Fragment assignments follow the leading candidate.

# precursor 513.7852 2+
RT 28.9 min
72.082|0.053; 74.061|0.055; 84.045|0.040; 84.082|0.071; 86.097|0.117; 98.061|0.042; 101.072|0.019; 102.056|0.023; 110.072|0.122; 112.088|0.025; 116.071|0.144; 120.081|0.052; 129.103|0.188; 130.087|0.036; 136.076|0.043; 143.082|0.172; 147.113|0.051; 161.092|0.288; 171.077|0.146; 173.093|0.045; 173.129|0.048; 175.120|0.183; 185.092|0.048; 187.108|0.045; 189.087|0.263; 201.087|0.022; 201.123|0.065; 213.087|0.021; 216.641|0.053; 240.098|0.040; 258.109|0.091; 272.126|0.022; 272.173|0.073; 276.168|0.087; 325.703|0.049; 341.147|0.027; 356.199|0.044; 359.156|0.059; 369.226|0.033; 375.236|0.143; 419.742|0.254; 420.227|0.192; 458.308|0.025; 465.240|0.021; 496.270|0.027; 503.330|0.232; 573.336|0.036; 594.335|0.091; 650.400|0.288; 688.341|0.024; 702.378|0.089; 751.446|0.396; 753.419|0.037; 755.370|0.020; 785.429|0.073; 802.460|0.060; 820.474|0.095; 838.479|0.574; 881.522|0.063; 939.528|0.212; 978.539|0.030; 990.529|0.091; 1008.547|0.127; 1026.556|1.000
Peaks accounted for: y1 at 175.120, y2 at 276.168, y3 at 375.236, y4 at 503.330, y5 at 650.400, y5^2+ at 325.703, y6 at 751.446, y7 at 838.479, y7^2+ at 419.742, y8 at 939.528, b2 at 189.087, y7-H2O at 820.474, b2-H2O at 171.077, b3-H2O at 258.109, b4-H2O at 359.156, a2 at 161.092, precursor at 1026.556, VT-CO internal at 173.129, VT internal at 201.123, V immonium at 72.082, T immonium at 74.061, K-NH3 immonium at 84.082, R-NH3 immonium at 112.088, F immonium at 120.081
Likeliest peptide: STSTFKVTR
Confidence in the match: almost certain
Error: +5.1 ppm
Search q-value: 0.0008
Residues the ladder does not order: none

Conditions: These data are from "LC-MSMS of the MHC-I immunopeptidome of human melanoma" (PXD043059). This sample is of Homo sapiens origin. Recorded for this sample: extract: MHC class I immunoprecipitated peptides. The spectra come from peptides that were not subjected to protease digestion. The mass spectrometer was orbitrap.